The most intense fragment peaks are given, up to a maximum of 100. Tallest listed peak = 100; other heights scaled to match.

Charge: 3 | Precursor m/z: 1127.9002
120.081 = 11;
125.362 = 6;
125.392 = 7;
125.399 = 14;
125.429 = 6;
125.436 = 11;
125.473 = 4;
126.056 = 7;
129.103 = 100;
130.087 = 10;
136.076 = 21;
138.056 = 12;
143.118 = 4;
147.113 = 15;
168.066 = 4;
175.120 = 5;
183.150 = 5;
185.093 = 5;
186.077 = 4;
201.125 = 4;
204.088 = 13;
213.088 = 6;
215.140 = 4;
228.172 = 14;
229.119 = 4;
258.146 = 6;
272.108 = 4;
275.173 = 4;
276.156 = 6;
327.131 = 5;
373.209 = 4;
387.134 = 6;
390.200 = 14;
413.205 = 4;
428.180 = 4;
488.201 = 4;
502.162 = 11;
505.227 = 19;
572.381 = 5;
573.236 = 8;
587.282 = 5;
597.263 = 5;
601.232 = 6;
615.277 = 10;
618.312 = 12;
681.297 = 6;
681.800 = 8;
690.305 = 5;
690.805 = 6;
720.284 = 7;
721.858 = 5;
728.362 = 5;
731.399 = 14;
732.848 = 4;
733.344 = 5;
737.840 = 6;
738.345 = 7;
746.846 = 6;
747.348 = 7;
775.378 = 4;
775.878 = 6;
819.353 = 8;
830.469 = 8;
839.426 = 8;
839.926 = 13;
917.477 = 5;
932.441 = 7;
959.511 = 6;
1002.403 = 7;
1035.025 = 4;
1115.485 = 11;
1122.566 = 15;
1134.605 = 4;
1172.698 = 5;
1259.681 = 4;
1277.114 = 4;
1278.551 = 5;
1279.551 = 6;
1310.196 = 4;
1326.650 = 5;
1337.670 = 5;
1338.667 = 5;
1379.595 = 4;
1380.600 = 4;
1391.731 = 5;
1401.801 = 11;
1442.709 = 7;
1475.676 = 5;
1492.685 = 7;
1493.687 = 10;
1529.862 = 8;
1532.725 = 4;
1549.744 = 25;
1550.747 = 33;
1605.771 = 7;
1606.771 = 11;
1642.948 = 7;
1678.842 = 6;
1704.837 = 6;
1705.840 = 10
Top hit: C[+39.9949]KDDVYTHLYTLIVKPDNTYEVLIDNEK 0.75
Measured neutral mass: 3380.679 Da
Peak labels: 129.103 -> y(1)-H2O; 130.087 -> y(1)-NH3; 136.076 -> Imm-Y; 147.113 -> y(1); 258.146 -> y(2)-H2O; 272.108 -> b(2); 276.156 -> y(2); 327.131 -> int PDN; 387.134 -> b(3); 390.200 -> y(3); 428.180 -> int PDNT; 488.201 -> y(4)-NH3; 502.162 -> b(4); 505.227 -> y(4); 573.236 -> a(5); 601.232 -> b(5); 618.312 -> y(5); 681.297 -> b(11)-H2O 2+; 681.800 -> b(11)-H2O 2+ isotope; 690.305 -> b(11) 2+; 690.805 -> b(11) 2+ isotope; 720.284 -> int PDNTYE; 731.399 -> y(6); 737.840 -> b(12)-H2O 2+; 738.345 -> b(12)-H2O 2+ isotope; 746.846 -> b(12) 2+; 747.348 -> b(12) 2+ isotope; 775.378 -> y(13) 2+; 775.878 -> y(13) 2+ isotope; 830.469 -> y(7); 839.426 -> y(14) 2+; 839.926 -> y(14) 2+ isotope; 959.511 -> y(8); 1002.403 -> b(8); 1115.485 -> b(9); 1122.566 -> y(9); 1278.551 -> b(10); 1279.551 -> b(10) isotope; 1337.670 -> y(11); 1338.667 -> y(11) isotope; 1379.595 -> b(11); 1380.600 -> b(11) isotope; 1492.685 -> b(12); 1493.687 -> b(12) isotope; 1532.725 -> y(13)-NH3; 1549.744 -> y(13); 1550.747 -> y(13) isotope; 1605.771 -> b(13); 1606.771 -> b(13) isotope; 1704.837 -> b(14); 1705.840 -> b(14) isotope

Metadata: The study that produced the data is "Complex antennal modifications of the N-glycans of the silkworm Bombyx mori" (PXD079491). The sample is from Bombyx mori. Sample conditions: extract: HILIC glycopeptide enrichment, trypsin in-solution digest. The protease here was trypsin. MS/MS on Q Exactive HF, fragmentation by HCD.